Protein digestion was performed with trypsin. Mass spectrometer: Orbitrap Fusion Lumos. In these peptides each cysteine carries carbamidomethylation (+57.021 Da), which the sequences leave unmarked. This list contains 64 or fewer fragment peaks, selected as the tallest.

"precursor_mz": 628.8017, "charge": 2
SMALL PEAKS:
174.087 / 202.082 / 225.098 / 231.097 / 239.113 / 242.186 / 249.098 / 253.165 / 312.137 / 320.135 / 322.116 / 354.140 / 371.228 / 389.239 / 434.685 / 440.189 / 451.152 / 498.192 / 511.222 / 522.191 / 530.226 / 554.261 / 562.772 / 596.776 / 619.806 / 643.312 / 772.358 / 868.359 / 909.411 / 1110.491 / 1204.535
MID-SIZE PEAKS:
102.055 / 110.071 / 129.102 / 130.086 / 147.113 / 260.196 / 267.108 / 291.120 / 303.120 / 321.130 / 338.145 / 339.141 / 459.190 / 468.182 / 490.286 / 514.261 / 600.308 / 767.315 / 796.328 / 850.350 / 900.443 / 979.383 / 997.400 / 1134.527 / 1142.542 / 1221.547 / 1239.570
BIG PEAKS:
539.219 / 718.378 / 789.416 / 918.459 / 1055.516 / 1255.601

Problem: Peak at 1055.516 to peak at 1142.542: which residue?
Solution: A residue mass of 87.032, that of serine (S), matches the observed gap of 87.026.

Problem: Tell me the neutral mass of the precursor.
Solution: Applying (m/z − 1.00728) × 2 yields 1255.589 Da.

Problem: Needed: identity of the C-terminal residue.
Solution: Lysine, symbol K.

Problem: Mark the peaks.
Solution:
| m/z | ion |
|---|---|
| 147.113 | y1 +K |
| 260.196 | y2 +I |
| 389.239 | y3 +E |
| 490.286 | y4 +T |
| 718.378 | y6 +PM |
| 789.416 | y7 +A |
| 918.459 | y8 +E |
| 1055.516 | y9 +H |
| 1142.542 | y10 +S |
| 202.082 | b2 +NS |
| 339.141 | b3 +H |
| 468.182 | b4 +E |
| 539.219 | b5 +A |
| 767.315 | b7 +PM |
| 868.359 | b8 +T |
| 434.685 | b8 2+ |
| 997.400 | b9 +E |
| 1110.491 | b10 +I |
| 129.102 | y1-H2O |
| 130.086 | y1-NH3 |
| 242.186 | y2-H2O |
| 371.228 | y3-H2O |
| 900.443 | y8-H2O |
| 562.772 | y10-H2O 2+ |
| 321.130 | b3-H2O |
| 322.116 | b3-NH3 |
| 451.152 | b4-NH3 |
| 522.191 | b5-NH3 |
| 850.350 | b8-H2O |
| 979.383 | b9-H2O |
| 174.087 | a2 |
| 440.189 | a4 |
| 511.222 | a5 |
| 225.098 | int(SH) |
| 231.097 | int(TE) |
| 239.113 | int(HE-CO) |
| 249.098 | int(HE-H2O) |
| 267.108 | int(HE) |
| 320.135 | int(HEA-H2O) |
| 338.145 | int(HEA) |
| 354.140 | int(SHE) |
| 459.190 | int(PMTE) |
| 102.055 | imm E |
| 110.071 | imm H |

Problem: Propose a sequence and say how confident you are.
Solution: NSHEAPMTEIK [99%]

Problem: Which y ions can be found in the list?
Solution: y1, y2, y3, y4, y6, y7, y8, y9 and y10.

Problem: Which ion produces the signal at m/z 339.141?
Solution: The signal at m/z 339.141 corresponds to b3, namely the first 3 residues (NSH), charge 1+.

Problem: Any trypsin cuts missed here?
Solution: It has none.